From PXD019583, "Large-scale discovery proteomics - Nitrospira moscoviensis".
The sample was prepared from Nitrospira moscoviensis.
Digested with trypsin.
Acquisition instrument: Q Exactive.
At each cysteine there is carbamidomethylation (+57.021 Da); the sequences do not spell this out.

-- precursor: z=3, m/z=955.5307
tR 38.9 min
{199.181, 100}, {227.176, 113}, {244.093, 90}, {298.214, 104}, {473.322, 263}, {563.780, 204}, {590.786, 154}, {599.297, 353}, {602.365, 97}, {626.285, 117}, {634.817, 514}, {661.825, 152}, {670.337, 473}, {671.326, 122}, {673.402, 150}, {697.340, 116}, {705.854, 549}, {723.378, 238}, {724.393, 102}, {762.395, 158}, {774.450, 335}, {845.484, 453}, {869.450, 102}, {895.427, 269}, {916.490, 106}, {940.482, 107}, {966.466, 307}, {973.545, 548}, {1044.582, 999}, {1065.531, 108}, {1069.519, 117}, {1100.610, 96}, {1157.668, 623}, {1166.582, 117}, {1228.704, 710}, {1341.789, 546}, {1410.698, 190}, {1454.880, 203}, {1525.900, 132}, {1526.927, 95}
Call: KQQQINEAEGAAAAILAIAQATAEGLRK, probability 99%
Elemental formula: C122H210N38O41
Matched intensity: 86%
Protein match: Stomatin-like protein 2 (Stoml, A0A0K2GK56)
Protein positions: 218-245
Assignments: int IL-CO at 199.18, int IL at 227.18, int NE at 244.09, int AIL at 298.21, y4 at 473.32, b10++ at 563.78, b11-NH3++ at 590.79, b11++ at 599.30, y5 at 602.37, b12++ at 634.82, b13-NH3++ at 661.83, b13++ at 670.34, y6 at 673.40, b14-NH3++ at 697.34, b14++ at 705.85, b6-NH3 at 723.38, b15++ at 762.40, y7 at 774.45, y8 at 845.48, b7 at 869.45, b8 at 940.48, y9 at 973.55, y10 at 1044.58, b9 at 1069.52, y11 at 1157.67, y12 at 1228.70, y13 at 1341.79, b14 at 1410.70, y14 at 1454.88, y15 at 1525.90